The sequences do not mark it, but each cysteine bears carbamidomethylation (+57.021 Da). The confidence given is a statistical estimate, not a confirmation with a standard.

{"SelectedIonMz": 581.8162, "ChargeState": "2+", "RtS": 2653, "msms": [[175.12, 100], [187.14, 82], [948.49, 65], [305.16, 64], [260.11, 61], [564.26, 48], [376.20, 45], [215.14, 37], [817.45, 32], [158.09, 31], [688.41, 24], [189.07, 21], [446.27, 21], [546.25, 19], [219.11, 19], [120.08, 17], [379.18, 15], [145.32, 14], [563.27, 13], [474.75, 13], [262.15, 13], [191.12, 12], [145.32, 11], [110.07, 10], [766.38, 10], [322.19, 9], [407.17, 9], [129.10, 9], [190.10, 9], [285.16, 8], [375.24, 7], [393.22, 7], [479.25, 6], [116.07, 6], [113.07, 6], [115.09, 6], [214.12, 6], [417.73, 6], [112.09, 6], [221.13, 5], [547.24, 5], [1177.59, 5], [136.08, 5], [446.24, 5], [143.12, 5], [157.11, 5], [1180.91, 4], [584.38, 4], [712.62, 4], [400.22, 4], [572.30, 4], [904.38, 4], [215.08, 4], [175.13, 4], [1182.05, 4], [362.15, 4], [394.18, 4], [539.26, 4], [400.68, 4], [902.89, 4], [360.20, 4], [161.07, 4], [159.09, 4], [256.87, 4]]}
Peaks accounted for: y1 (175.12); y2 (262.15); y3 (375.24); y4 (446.27); y5 (688.41); y6 (817.45); y7 (948.49); y7^2 (474.75); b2 (215.14); y1-H2O (157.11); y1-NH3 (158.09); y6-H2O^2 (400.22); a2 (187.14); immonium R-NH3 (112.09)
Best candidate: TLMEK[GG]ALSR [0.99]
Mass error: +0.2 ppm; Cleavages seen: 7 of 8; Precursor neutral mass: 1161.618 Da; Residues whose order the peaks leave open: T1-L2

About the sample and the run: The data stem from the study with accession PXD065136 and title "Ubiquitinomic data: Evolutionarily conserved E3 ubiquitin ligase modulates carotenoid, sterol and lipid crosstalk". organism=Phaffia rhodozyma. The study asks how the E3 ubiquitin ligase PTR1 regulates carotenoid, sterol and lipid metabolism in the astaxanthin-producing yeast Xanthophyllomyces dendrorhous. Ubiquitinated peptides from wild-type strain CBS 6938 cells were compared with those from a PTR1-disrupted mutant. Proteins were extracted from 12 h cultures in urea buffer, alkylated with iodoacetamide, digested with trypsin and desalted on C18. K-ε-GG peptides were enriched by antibody. Analysis used nanoLC C18 on a Q Exactive HF-X in positive mode, DDA top20 with HCD. Conditions of this sample: strain: CBS 6938; material: cells; time: 12 h culture; extract: K-ε-GG ubiquitin remnant peptide enrichment. Peptides were produced with trypsin as the protease. Fragmentation: HCD; instrument: Q Exactive HF-X.